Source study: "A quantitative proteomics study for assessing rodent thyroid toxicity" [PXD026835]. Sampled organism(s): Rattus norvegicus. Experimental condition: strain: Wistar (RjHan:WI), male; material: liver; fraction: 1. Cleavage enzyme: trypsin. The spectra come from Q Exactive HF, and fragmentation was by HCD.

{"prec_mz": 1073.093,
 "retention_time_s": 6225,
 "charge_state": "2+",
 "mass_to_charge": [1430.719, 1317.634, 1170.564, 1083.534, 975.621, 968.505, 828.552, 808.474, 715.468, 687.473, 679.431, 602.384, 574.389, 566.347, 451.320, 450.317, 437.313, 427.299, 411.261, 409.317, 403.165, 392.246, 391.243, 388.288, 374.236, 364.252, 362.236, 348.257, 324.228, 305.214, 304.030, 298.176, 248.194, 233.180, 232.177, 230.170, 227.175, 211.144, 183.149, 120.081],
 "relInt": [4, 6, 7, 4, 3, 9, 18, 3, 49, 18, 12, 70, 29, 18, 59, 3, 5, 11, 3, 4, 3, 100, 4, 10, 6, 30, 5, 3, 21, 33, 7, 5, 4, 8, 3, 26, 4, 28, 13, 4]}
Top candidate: (+304.21)-SPLIIFSDC(+57.02)ELDK(+304.21) (very strong, 99%)
Chemical formula: C84[13C]14H159N17[15N]4O29S | Calculated monoisotopic mass: 2144.1684 Da | Cleavages seen: 11 of 12 | Protein match: 10-formyltetrahydrofolate dehydrogenase (Aldh1l2, A0A8I5ZRH3) | Neutral mass: 2144.171 Da
Interpreted peaks: 120.081 [imm(F)]; 183.149 [int PL-CO]; 211.144 [int PL]; 227.175 [int LI]; 305.214 [tag ion]; 324.228 [int PLI]; 364.252 [a1]; 392.246 [b1]; 403.165 [int C(+57.02)EL]; 437.313 [int PLII]; 451.320 [y1]; 566.347 [y2]; 574.389 [a3]; 602.384 [b3]; 679.431 [y3]; 687.473 [a4]; 715.468 [b4]; 808.474 [y4]; 828.552 [b5]; 968.505 [y5]; 975.621 [b6]; 1083.534 [y6]; 1170.564 [y7]; 1317.634 [y8]; 1430.719 [y9]